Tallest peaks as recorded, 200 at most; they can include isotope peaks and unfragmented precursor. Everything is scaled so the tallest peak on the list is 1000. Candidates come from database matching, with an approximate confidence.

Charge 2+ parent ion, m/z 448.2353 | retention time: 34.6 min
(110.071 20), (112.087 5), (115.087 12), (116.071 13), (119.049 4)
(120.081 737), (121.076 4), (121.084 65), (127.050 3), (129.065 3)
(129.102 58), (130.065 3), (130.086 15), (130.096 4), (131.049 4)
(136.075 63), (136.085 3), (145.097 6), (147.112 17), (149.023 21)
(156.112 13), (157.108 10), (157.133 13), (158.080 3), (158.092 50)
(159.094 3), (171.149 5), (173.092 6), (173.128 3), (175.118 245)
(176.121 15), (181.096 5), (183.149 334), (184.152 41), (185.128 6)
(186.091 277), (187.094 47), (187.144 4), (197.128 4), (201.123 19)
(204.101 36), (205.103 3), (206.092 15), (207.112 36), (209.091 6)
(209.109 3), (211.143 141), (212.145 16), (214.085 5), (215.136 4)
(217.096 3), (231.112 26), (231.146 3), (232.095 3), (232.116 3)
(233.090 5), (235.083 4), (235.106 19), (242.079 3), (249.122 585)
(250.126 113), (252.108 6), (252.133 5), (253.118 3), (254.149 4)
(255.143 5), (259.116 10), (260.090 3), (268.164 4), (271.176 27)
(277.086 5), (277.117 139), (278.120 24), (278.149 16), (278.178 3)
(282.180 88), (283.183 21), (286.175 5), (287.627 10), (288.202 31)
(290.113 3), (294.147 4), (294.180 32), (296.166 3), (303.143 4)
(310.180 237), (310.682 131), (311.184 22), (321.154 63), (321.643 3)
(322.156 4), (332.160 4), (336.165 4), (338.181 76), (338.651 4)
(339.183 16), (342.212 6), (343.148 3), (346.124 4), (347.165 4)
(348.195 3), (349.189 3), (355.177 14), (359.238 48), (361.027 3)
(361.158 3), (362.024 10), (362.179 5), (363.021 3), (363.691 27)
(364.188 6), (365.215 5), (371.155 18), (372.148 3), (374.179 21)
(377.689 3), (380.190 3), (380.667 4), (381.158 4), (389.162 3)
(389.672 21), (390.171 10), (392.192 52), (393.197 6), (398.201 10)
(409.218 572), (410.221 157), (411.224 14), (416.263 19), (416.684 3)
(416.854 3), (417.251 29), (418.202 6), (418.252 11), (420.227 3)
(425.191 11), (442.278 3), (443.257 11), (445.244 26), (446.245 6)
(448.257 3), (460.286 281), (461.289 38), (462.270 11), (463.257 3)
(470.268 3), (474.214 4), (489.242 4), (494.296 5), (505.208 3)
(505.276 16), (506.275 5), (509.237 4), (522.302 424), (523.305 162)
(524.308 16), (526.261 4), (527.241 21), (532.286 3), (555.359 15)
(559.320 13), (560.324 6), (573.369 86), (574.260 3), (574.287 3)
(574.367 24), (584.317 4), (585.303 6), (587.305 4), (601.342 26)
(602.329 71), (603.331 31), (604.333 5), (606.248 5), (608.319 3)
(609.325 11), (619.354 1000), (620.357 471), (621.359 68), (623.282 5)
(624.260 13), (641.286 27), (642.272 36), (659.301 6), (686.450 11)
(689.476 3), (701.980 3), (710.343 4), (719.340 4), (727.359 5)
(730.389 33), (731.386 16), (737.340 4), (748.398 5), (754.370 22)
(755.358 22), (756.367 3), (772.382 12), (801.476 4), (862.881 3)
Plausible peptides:
* FEPLAYR (high, 99%)
Elemental formula: C43H62N10O11; Calculated mass: 894.4600 Da; Precursor error: -4.4 ppm; Taxon: Homo sapiens
Fragment matches:
imm(R-NH3): 112.087
imm(F): 120.081
imm(F) isotope: 121.084
imm(Y): 136.075
y1-H2O: 157.108
internal LA-CO: 157.133
y1-NH3: 158.092
y1-NH3 isotope: 159.094
y1: 175.118
y1 isotope: 176.121
internal PL-CO: 183.149
internal PL-CO isotope: 184.152
internal LA: 185.128
internal AY-CO: 207.112
internal PL: 211.143
internal PL isotope: 212.145
internal AY: 235.106
a2: 249.122
a2 isotope: 250.126
b2: 277.117
b2 isotope: 278.120
internal PLA: 282.180
internal PLA isotope: 283.183
y5^2: 310.180
y5^2 isotope: 310.682
y5^2 2nd isotope: 311.184
y2-NH3: 321.154
y2-NH3 isotope: 322.156
y2: 338.181
y2 isotope: 339.183
y3-NH3: 392.192
y3-NH3 isotope: 393.197
y3: 409.218
y3 isotope: 410.221
internal EPLA: 411.224
internal PLAY: 445.244
internal PLAY isotope: 446.245
y4-NH3: 505.276
y4-NH3 isotope: 506.275
y4: 522.302
y4 isotope: 523.305
y4 2nd isotope: 524.308
y5-NH3: 602.329
y5-NH3 isotope: 603.331
y5-NH3 2nd isotope: 604.333
y5: 619.354
y5 isotope: 620.357
y5 2nd isotope: 621.359
y6-H2O: 730.389
y6-H2O isotope: 731.386
y6: 748.398

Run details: This one is from Homo sapiens. Fragmentation technique: HCD.